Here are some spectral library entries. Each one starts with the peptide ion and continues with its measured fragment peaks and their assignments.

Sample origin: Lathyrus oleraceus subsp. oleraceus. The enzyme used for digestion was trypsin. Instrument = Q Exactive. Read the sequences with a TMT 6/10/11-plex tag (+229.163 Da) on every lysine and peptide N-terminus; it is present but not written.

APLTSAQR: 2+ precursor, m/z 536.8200
- 110.071 3
- 112.087 5 "imm. R-NH3"
- 113.071 2
- 115.087 4
- 116.071 6
- 154.061 2
- 158.092 9 "y1-NH3"
- 159.077 2
- 171.076 4
- 173.149 8
- 175.119 40 "y1"
- 183.149 17
- 185.636 3
- 186.153 10
- 188.159 3
- 189.087 2
- 200.103 4
- 211.144 12
- 225.135 2
- 226.119 4
- 229.167 2
- 229.186 2
- 230.170 100 "whole tag"
- 242.114 4
- 248.181 2
- 251.248 63
- 252.098 4
- 253.242 57
- 253.254 54
- 255.248 46
- 255.261 23
- 257.255 19
- 257.268 15
- 259.262 13
- 259.274 14
- 268.140 5
- 268.165 3
- 269.124 9
- 273.212 42 "a1"
- 277.151 2
- 284.162 2
- 286.151 10 "y2-NH3"
- 294.181 6 "internal-PLT-H2O"
- 297.694 4
- 301.207 52 "b1"
- 303.177 2 "y2"
- 312.191 11 "internal-PLT"
- 332.205 3
- 340.161 4
- 341.210 2
- 351.311 2
- 355.196 3
- 357.188 3 "y3-NH3"
- 363.204 3
- 374.215 2 "y3"
- 381.214 5
- 398.260 4 "b2"
- 399.223 6 "internal-PLTS"
- 427.193 2
- 442.266 3
- 444.222 5 "y4-NH3"
- 452.250 6
- 461.246 7 "y4"
- 469.423 3
- 483.349 9 "a3"
- 487.287 3
- 511.344 20 "b3"
- 527.811 3 "precursor-H2O++"
- 545.269 6 "y5-NH3"
- 562.293 10 "y5"
- 568.366 2
- 580.311 3
- 584.398 2 "a4"
- 594.383 8 "b4-H2O"
- 597.335 2
- 598.324 3
- 612.391 20 "b4"
- 616.327 2
- 619.493 2
- 637.390 2
- 655.401 3
- 671.426 4 "a5"
- 675.379 3 "y6"
- 681.412 18 "b5-H2O"
- 699.421 20 "b5"
- 712.397 2
- 742.466 5 "a6"
- 752.449 3 "b6-H2O"
- 755.409 13 "y7-NH3"
- 770.462 6 "b6"
- 772.155 2
- 772.430 62 "y7"
- 828.740 3
- 843.469 7
- 873.492 3
- 900.489 8
- 914.508 4
- 915.501 18
- 917.510 63
- 1072.631 76 "precursor"
Estimated confidence: 99%